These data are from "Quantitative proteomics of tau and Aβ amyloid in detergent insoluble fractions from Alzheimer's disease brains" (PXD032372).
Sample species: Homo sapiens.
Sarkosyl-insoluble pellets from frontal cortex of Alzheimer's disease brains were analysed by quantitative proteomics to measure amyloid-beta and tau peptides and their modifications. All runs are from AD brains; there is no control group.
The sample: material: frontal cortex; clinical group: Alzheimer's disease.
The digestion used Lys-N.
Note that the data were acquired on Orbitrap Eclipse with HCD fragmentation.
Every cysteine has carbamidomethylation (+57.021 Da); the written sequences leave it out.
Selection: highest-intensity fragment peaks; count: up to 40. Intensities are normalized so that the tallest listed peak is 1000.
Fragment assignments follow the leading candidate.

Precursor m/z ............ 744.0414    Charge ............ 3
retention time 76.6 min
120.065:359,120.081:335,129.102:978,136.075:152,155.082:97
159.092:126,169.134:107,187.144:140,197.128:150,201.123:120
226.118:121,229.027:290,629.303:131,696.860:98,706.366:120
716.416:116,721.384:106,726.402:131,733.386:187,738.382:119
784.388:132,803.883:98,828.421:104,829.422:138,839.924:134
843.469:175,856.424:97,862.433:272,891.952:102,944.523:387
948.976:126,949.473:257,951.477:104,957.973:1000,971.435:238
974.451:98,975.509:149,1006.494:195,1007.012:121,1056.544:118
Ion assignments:
120.065  y1
120.081  imm(F)
169.134  int. PV-28
197.128  int. PV
201.123  y2-18
738.382  parent-17^3
843.469  b8
891.952  b17-17^2
944.523  b9
948.976  b18-18^2
949.473  b18-17^2
957.973  b18^2
974.451  y9
1006.494  b19^2
Best match: KGVLNMSLTPSQGTHTFDPVT (prob. 90%)
Modifications: none
Calculated monoisotopic mass: 2229.1100 Da
Explained intensity: 44%
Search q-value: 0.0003
Organism: Homo sapiens
Observed mass: 2229.102 Da
Stretches of unproven order: K1-L8, P10-Q12, G13-D18